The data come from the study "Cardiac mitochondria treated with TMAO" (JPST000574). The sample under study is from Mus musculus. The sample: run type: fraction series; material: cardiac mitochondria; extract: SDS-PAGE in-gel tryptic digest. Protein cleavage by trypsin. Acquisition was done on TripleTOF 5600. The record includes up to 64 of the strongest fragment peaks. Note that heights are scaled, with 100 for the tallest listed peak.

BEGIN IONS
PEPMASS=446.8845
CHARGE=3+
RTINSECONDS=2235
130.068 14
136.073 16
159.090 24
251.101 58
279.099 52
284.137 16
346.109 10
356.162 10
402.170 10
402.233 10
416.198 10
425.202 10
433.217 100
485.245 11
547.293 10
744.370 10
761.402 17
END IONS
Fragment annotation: immonium Y at 136.073, immonium W at 159.090, a2 at 251.101, b2 at 279.099, y4 at 433.217, y7-NH3 at 744.370, y7 at 761.402
Call: DYIWNTLNSGR
Confidence: fairly high
Elemental formula: C59H87N17O19; Mass error: -3.5 ppm; Explained intensity: 72%; Cleavages seen: 3 of 10; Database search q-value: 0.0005; Source protein: Citrate synthase, mitochondrial (Cs, Q9CZU6); Residues: 330-340